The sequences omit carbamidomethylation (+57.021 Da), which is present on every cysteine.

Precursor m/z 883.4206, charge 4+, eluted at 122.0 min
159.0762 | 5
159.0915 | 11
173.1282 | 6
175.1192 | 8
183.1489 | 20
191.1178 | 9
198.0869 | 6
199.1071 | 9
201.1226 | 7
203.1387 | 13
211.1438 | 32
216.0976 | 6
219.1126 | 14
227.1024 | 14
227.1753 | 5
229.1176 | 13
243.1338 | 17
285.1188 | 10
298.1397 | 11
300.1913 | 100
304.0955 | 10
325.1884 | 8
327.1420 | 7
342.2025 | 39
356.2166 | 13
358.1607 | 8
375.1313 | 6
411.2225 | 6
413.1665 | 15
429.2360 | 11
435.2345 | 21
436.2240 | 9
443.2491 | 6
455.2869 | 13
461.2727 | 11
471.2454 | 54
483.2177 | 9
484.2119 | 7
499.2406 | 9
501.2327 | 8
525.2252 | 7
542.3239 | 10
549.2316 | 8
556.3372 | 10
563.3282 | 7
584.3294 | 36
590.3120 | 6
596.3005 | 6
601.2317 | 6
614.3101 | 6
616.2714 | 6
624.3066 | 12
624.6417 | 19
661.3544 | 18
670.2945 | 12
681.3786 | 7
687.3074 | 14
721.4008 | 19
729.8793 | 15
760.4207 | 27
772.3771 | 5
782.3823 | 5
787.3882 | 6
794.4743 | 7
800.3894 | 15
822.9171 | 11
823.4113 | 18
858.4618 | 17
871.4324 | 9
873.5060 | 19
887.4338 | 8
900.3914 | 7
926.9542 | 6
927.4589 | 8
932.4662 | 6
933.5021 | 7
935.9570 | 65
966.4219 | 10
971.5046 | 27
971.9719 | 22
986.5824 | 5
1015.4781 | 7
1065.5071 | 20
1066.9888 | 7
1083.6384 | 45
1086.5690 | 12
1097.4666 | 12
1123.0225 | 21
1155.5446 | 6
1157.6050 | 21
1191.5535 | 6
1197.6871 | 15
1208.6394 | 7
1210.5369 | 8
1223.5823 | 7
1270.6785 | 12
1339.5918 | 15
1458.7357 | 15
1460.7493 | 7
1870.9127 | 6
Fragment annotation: y1 +R at 175.1192; y3 +PY at 435.2345; y4 +K at 563.3282; y6 +GT at 721.4008; y7 +H at 858.4618; y9 +DL at 1086.5690; y10 +A at 1157.6050; y11 +I at 1270.6785; y13 +GM at 1458.7357; y13(2+) at 729.8793; y14(2+) +D at 787.3882; y15(2+) +A at 822.9171; y16(2+) +E at 887.4338; y17 +P at 1870.9127; y17(2+) at 935.9570; y17(3+) at 624.3066; y20(2+) +GMA at 1065.5071; y21(2+) +D at 1123.0225; b6 at 616.2714; b7 +A at 687.3074; b8 +L at 800.3894; b9 +A at 871.4324; b11 +SG at 1015.4781; y17-H2O(2+) at 926.9542; b3-H2O at 327.1420; b8-H2O at 782.3823; b13-H2O at 1155.5446; internal-ASG-H2O at 198.0869; internal-ASG at 216.0976; internal-APE at 298.1397; internal-DGM at 304.0955; internal-DGMA at 375.1313; internal-PEAD at 413.1665; internal-PEADGM at 601.2317; imm(W) at 159.0915; y17(3+)+i at 624.6417; y15(2+)+i at 823.4113; y17-H2O(2+)+i at 927.4589
Call: WSAAEAALASGASIDGMAPEADGMIADLHGTKPYR
Chance of being right: 0.99
Runners-up: none close
PTMs: none
Elemental formula: C152H236N42O51S2
Theoretical neutral mass: 3529.6606 Da
Precursor mass error: -2.1 ppm
Bonds covered: 20 of 34
Organism: Ruegeria pomeroyi

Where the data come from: Species listed for the study: Alteromonas macleodii and Ruegeria pomeroyi DSS-3. Conditions of this sample: strain: DSS-3; material: cells; medium: acetate. The peptides result from digestion with trypsin. Mass spectrometer used: Orbitrap Fusion.